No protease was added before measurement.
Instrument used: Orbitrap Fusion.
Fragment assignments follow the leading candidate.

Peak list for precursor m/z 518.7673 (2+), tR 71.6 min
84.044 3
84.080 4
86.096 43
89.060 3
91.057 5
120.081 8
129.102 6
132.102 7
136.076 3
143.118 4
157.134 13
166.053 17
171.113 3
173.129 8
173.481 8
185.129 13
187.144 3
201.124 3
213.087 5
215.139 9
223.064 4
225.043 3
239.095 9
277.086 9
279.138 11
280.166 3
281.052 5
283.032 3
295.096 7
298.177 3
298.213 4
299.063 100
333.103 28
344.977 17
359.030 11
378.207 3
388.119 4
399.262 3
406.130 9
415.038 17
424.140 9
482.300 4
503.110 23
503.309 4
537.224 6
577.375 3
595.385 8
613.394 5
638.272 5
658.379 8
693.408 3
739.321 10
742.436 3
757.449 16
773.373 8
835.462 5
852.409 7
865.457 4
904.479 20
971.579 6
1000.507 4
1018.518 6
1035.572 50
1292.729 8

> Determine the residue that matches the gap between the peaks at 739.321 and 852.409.
Here the gap is 113.088, a match for leucine or isoleucine (L/I) with its residue mass of 113.084.

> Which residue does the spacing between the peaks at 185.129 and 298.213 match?
The two peaks differ by 113.084; this matches leucine or isoleucine (L/I), residue mass 113.084.

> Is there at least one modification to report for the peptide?
The answer is yes: oxidation on M9.

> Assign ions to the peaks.
166.05 = y1+ | 295.10 = y2+ | 424.14 = y3+ | 537.22 = y4+ | 638.27 = y5+ | 739.32 = y6+ | 852.41 = y7+ | 185.13 = b2+ | 298.21 = b3+ | 399.26 = b4+ | 613.39 = b6+ | 742.44 = b7+ | 277.09 = y2-H2O+ | 406.13 = y3-H2O+ | 482.30 = b5-H2O+ | 595.39 = b6-H2O+ | 157.13 = a2+ | 84.04 = Imm-E-H2O | 86.10 = Imm-L/I

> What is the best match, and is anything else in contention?
ALLTTIEEM(ox)
Probability: 0.99